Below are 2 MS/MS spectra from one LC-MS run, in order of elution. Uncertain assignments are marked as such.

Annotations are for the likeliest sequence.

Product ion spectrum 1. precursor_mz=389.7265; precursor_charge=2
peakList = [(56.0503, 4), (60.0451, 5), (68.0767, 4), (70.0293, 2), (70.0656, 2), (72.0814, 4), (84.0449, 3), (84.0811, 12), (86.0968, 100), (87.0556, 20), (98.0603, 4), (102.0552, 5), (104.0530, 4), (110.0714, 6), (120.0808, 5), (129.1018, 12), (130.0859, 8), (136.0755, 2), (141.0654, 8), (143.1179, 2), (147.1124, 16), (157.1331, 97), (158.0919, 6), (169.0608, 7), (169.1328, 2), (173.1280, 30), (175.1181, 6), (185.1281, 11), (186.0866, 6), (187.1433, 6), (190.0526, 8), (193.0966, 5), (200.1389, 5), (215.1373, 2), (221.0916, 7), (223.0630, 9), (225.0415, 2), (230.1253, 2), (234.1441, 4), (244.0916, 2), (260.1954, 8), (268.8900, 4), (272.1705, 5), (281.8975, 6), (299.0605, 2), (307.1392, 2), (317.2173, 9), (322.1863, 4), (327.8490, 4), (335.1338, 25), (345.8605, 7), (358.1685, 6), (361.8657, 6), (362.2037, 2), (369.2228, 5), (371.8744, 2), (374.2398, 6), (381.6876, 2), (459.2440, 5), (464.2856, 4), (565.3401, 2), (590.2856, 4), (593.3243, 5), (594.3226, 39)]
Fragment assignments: none made
Proposed sequence: unidentified

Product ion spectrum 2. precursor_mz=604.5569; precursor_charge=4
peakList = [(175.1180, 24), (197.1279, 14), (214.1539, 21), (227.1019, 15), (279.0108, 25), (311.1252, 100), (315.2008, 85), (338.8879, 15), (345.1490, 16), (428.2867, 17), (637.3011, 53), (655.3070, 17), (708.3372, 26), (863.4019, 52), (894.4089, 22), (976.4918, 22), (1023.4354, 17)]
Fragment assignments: none made
Proposed sequence: none found

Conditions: Origin (species): Saccharomyces cerevisiae. The sample: strain: BY4741; material: cells; genotype: NAT3-protein A tagged; treatment: bait Nat3p (NatB); extract: IgG affinity purification of translating ribosomes (sel-TRAP). The peptides come from proteins digested with trypsin. Mass spectrometer: Q Exactive. Fragmentation method: HCD.